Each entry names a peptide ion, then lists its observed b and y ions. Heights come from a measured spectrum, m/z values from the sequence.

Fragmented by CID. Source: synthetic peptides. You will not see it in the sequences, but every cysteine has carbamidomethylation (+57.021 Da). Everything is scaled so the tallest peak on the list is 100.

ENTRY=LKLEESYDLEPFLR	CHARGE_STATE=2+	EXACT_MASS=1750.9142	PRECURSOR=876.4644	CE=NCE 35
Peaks
mz[532.32] = 100 "y4"
mz[1220.60] = 60 "b10"
mz[1139.57] = 54 "y9"
mz[1510.74] = 52 "y12"
mz[774.45] = 48 "y6"
mz[1268.62] = 38 "y10"
mz[1052.54] = 32 "y8"
mz[661.37] = 29 "y5"
mz[889.48] = 29 "y7"
mz[978.48] = 29 "b8"
mz[1397.66] = 28 "y11"
mz[1091.56] = 19 "b9"
mz[819.92] = 17 "y13++"
mz[613.36] = 11 "b5"
mz[863.45] = 11 "b7"
mz[700.39] = 7 "b6"
mz[355.27] = 6 "b3"
mz[484.31] = 6 "b4"
mz[1577.81] = 5 "b13"
mz[526.77] = 3 "y8++"
mz[1464.73] = 3 "b12"
mz[288.20] = 2 "y2"
mz[634.81] = 2 "y10++"
mz[445.24] = 1 "y7++"
mz[755.87] = 1 "y12++"
mz[789.41] = 1 "b13++"

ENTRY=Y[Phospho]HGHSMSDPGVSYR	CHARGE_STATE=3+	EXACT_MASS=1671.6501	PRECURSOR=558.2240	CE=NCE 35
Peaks
mz[498.16] = 100 "b8++"
mz[678.36] = 75 "y6"
mz[339.68] = 60 "y6++"
mz[546.68] = 26 "b9++"
mz[581.30] = 22 "y5"
mz[425.21] = 21 "y3"
mz[549.75] = 20 "y10++"
mz[995.31] = 17 "b8"
mz[524.28] = 15 "y4"
mz[575.18] = 15 "b4"
mz[397.20] = 12 "y7++"
mz[880.42] = 11 "y8"
mz[624.73] = 10 "b11++"
mz[331.61] = 9 "b5++"
mz[381.10] = 9 "b2"
mz[440.71] = 9 "y8++"
mz[646.79] = 9 "y12++"
mz[715.32] = 9 "y13++"
mz[793.25] = 5 "b6"
mz[338.18] = 4 "y2"
mz[506.23] = 4 "y9++"
mz[438.12] = 3 "b3"
mz[662.21] = 3 "b5"
mz[668.24] = 3 "b12++"
mz[288.09] = 2 "b4++"
mz[618.28] = 2 "y11++"
mz[749.78] = 2 "b13++"
mz[175.12] = 1 "y1"
mz[213.11] = 1 "y3++"

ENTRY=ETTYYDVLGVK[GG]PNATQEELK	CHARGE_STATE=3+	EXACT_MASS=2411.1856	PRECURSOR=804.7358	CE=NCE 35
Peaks
mz[636.33] = 100 "y10++"
mz[714.38] = 73 "y12++"
mz[1029.52] = 56 "y9"
mz[515.26] = 48 "y9++"
mz[770.92] = 48 "y13++"
mz[959.50] = 45 "y16++"
mz[877.97] = 37 "y15++"
mz[1091.55] = 33 "y18++"
mz[1041.03] = 19 "y17++"
mz[685.87] = 11 "y11++"
mz[747.39] = 9 "y6"
mz[820.45] = 9 "y14++"
mz[773.30] = 6 "b6"
mz[1141.54] = 6 "b10"
mz[818.43] = 5 "y7"
mz[932.47] = 5 "y8"
mz[692.34] = 4 "b11++"
mz[658.27] = 3 "b5"
mz[740.87] = 3 "b12++"
mz[872.37] = 3 "b7"
mz[985.45] = 3 "b8"
mz[1042.47] = 3 "b9"
mz[518.28] = 2 "y4"
mz[646.34] = 2 "y5"
mz[833.41] = 2 "b14++"
mz[1012.48] = 2 "b17++"
mz[1271.66] = 2 "y10"
mz[1383.68] = 2 "b11"
mz[260.20] = 1 "y2"
mz[389.24] = 1 "y3"
mz[466.74] = 1 "y8++"
mz[495.21] = 1 "b4"
mz[883.93] = 1 "b15++"
mz[947.96] = 1 "b16++"
mz[1133.55] = 1 "b19++"

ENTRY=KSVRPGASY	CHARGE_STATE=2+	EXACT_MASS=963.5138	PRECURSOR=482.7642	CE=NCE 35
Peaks
mz[836.43] = 100 "y8"
mz[471.30] = 36 "b4"
mz[749.39] = 22 "y7"
mz[392.23] = 21 "b8++"
mz[494.22] = 17 "y5"
mz[182.08] = 12 "y1"
mz[696.42] = 9 "b7"
mz[269.11] = 8 "y2"
mz[650.33] = 8 "y6"
mz[340.15] = 3 "y3"
mz[348.71] = 3 "b7++"
mz[216.13] = 2 "b2"
mz[375.20] = 2 "y7++"
mz[418.72] = 2 "y8++"
mz[568.36] = 2 "b5"
mz[783.45] = 2 "b8"
mz[313.19] = 1 "b6++"
mz[625.38] = 1 "b6"

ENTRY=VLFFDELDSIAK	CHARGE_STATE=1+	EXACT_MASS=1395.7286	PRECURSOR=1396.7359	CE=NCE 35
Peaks
mz[775.42] = 100 "y7"
mz[1184.58] = 78 "y10"
mz[979.48] = 76 "b8"
mz[864.45] = 63 "b7"
mz[1066.51] = 56 "b9"
mz[751.37] = 52 "b6"
mz[646.38] = 47 "y6"
mz[533.29] = 36 "y5"
mz[418.27] = 35 "y4"
mz[1037.52] = 35 "y9"
mz[890.45] = 32 "y8"
mz[622.32] = 22 "b5"
mz[1179.59] = 22 "b10"
mz[1250.63] = 19 "b11"
mz[507.30] = 11 "b4"
mz[1297.67] = 9 "y11"

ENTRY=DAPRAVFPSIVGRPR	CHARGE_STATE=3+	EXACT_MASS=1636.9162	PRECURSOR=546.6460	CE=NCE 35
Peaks
mz[441.27] = 100 "y8++"
mz[485.29] = 100 "y4"
mz[527.79] = 100 "b10++"
mz[584.36] = 100 "y5"
mz[757.40] = 100 "b7"
mz[599.86] = 80 "y11++"
mz[514.80] = 60 "y9++"
mz[726.43] = 60 "y13++"
mz[272.17] = 40 "y2"
mz[292.68] = 40 "y5++"
mz[511.26] = 40 "b5"
mz[564.34] = 40 "y10++"
mz[610.33] = 40 "b6"
mz[683.88] = 40 "b13++"
mz[732.41] = 40 "b14++"
mz[941.48] = 40 "b9"
mz[428.27] = 20 "y3"
mz[784.48] = 20 "y7"

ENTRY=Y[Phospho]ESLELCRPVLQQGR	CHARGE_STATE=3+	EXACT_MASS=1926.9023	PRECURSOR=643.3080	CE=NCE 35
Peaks
mz[557.30] = 100 "y9++"
mz[778.42] = 94 "y13++"
mz[678.36] = 74 "y11++"
mz[477.29] = 73 "y8++"
mz[614.76] = 73 "b9++"
mz[613.84] = 60 "y10++"
mz[734.91] = 56 "y12++"
mz[373.08] = 47 "b2"
mz[702.24] = 23 "b5"
mz[797.46] = 21 "y7"
mz[399.24] = 19 "y7++"
mz[601.34] = 18 "y5"
mz[566.23] = 17 "b8++"
mz[815.32] = 16 "b6"
mz[460.11] = 14 "b3"
mz[975.35] = 13 "b7"
mz[664.29] = 11 "b10++"
mz[488.26] = 10 "y4"
mz[720.83] = 10 "b11++"
mz[573.20] = 8 "b4"
mz[842.94] = 7 "y14++"
mz[1131.45] = 6 "b8"
mz[360.20] = 4 "y3"
mz[848.89] = 4 "b13++"
mz[700.41] = 3 "y6"
mz[877.40] = 3 "b14++"
mz[784.86] = 2 "b12++"
mz[244.63] = 1 "y4++"
mz[301.17] = 1 "y5++"
mz[1113.59] = 1 "y9"

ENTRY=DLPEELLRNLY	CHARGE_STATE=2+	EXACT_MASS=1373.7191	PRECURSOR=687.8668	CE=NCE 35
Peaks
mz[597.33] = 100 "b10++"
mz[573.81] = 78 "y9++"
mz[540.79] = 41 "b9++"
mz[1080.57] = 37 "b9"
mz[565.31] = 30 "y4"
mz[966.53] = 24 "b8"
mz[584.26] = 21 "b5"
mz[810.42] = 12 "b7"
mz[678.39] = 10 "y5"
mz[1193.65] = 8 "b10"
mz[483.77] = 6 "b8++"
mz[295.17] = 5 "y2"
mz[409.21] = 5 "y3"
mz[697.34] = 4 "b6"
mz[791.48] = 3 "y6"
mz[920.52] = 3 "y7"
mz[1146.62] = 3 "y9"
mz[630.35] = 2 "y10++"
mz[229.12] = 1 "b2"

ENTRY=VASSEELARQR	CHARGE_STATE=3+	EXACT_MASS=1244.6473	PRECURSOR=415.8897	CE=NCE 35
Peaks
mz[573.80] = 100 "y10++"
mz[538.28] = 52 "y9++"
mz[171.11] = 27 "b2"
mz[530.32] = 15 "y4"
mz[258.14] = 2 "b3"
mz[322.20] = 2 "y5++"
mz[386.72] = 2 "y6++"

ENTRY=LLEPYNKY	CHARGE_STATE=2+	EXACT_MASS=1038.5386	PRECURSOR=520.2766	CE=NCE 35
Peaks
mz[684.34] = 100 "y5"
mz[813.38] = 68 "y6"
mz[227.18] = 51 "b2"
mz[356.22] = 38 "b3"
mz[858.47] = 10 "b7"
mz[407.19] = 8 "y6++"
mz[424.22] = 6 "y3"
mz[182.08] = 5 "y1"
mz[429.74] = 4 "b7++"
mz[310.18] = 3 "y2"
mz[463.73] = 3 "y7++"
mz[587.28] = 3 "y4"
mz[730.38] = 3 "b6"
mz[294.14] = 2 "y4++"
mz[616.33] = 2 "b5"
mz[926.46] = 2 "y7"
mz[453.27] = 1 "b4"

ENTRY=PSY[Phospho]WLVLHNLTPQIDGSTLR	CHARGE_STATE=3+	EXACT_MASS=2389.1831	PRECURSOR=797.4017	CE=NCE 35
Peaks
mz[986.53] = 100 "y9"
mz[782.93] = 39 "y14++"
mz[493.77] = 38 "y9++"
mz[702.84] = 38 "b11++"
mz[595.77] = 34 "b9++"
mz[652.32] = 30 "b10++"
mz[1087.57] = 26 "y10"
mz[761.42] = 25 "y7"
mz[648.33] = 21 "y6"
mz[533.30] = 18 "y5"
mz[726.38] = 14 "y13++"
mz[727.29] = 13 "b5"
mz[826.35] = 12 "b6"
mz[929.45] = 12 "b15++"
mz[939.44] = 12 "b7"
mz[889.47] = 11 "y8"
mz[538.75] = 9 "b8++"
mz[982.04] = 9 "y17++"
mz[544.29] = 8 "y10++"
mz[1404.67] = 8 "b11"
mz[614.20] = 7 "b4"
mz[751.37] = 7 "b12++"
mz[832.46] = 7 "y15++"
mz[1076.50] = 7 "b8"
mz[815.39] = 6 "b13++"
mz[428.12] = 4 "b3"
mz[657.85] = 4 "y12++"
mz[871.94] = 4 "b14++"
mz[1001.48] = 4 "b17++"
mz[1108.54] = 4 "b19++"
mz[1200.66] = 4 "y11"
mz[1303.62] = 4 "b10"
mz[1314.70] = 4 "y12"
mz[600.83] = 3 "y11++"
mz[1103.56] = 3 "y18++"
mz[1147.07] = 3 "y19++"
mz[288.20] = 2 "y2"
mz[389.25] = 2 "y3"
mz[476.28] = 2 "y4"
mz[1052.00] = 2 "b18++"
mz[1190.54] = 2 "b9"
mz[445.24] = 1 "y8++"

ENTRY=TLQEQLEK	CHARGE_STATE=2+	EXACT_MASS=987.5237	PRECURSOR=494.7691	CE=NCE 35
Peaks
mz[774.40] = 100 "y6"
mz[387.70] = 29 "y6++"
mz[646.34] = 26 "y5"
mz[215.14] = 25 "b2"
mz[444.25] = 14 "y7++"
mz[472.24] = 13 "b4"
mz[517.30] = 7 "y4"
mz[842.43] = 7 "b7"
mz[276.16] = 5 "y2"
mz[343.20] = 4 "b3"
mz[713.38] = 4 "b6"
mz[600.30] = 2 "b5"
mz[147.11] = 1 "y1"

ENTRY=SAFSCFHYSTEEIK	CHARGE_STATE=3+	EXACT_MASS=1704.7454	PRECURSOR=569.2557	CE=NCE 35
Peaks
mz[774.35] = 100 "y12++"
mz[700.81] = 20 "y11++"
mz[657.30] = 2 "y10++"
mz[306.14] = 1 "b3"
mz[809.86] = 1 "y13++"

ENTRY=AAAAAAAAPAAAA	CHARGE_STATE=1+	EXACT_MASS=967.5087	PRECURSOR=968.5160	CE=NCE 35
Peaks
mz[879.47] = 100 "b12"
mz[808.43] = 83 "b11"
mz[569.30] = 66 "b8"
mz[737.39] = 33 "b10"
mz[498.27] = 28 "b7"
mz[666.36] = 13 "b9"
mz[400.22] = 11 "y5"
mz[427.23] = 11 "b6"
mz[471.26] = 8 "y6"
mz[356.19] = 5 "b5"
mz[542.29] = 4 "y7"
mz[613.33] = 3 "y8"
mz[684.37] = 2 "y9"
mz[285.16] = 1 "b4"
mz[755.40] = 1 "y10"